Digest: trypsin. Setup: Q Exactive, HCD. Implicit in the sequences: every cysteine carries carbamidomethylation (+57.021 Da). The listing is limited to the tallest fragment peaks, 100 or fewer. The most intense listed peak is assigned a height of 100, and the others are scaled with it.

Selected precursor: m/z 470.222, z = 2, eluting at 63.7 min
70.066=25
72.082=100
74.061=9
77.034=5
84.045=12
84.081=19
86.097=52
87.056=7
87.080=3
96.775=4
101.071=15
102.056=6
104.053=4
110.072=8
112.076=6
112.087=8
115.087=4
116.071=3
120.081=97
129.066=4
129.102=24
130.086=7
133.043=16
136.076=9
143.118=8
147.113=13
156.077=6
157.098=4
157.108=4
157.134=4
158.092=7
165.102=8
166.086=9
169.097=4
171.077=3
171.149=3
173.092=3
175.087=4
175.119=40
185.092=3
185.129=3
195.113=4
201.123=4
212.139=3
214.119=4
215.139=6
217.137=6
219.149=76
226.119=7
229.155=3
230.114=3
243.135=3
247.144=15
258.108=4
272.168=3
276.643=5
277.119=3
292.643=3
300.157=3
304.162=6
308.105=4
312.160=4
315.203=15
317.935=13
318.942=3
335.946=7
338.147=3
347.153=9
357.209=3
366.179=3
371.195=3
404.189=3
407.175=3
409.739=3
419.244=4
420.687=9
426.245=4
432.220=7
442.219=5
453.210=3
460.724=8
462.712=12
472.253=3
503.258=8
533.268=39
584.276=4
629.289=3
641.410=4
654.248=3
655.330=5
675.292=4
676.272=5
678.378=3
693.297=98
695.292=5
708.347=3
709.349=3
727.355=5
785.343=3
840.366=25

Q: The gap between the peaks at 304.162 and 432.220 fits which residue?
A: Gap of 128.058 observed, consistent with residue mass 128.059 for glutamine (Q).

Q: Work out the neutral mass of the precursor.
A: First m/z − 1.00728, then × 2: 938.429 Da.

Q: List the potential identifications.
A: VFCTQER (very high, 99%)

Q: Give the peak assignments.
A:
72.082,immonium V
74.061,immonium T
84.045,immonium E-H2O
101.071,immonium Q
102.056,immonium E
112.087,immonium R-NH3
120.081,immonium F
133.043,immonium C(cam)
157.108,y1-H2O
158.092,y1-NH3
175.119,y1
219.149,a2
230.114,TQ internal
247.144,b2
258.108,QE internal
304.162,y2
308.105,FC internal
338.147,y5-H2O^2
347.153,y5^2
407.175,b3
420.687,y6^2
432.220,y3
533.268,y4
675.292,y5-H2O
676.272,y5-NH3
693.297,y5
840.366,y6

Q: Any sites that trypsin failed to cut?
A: None present.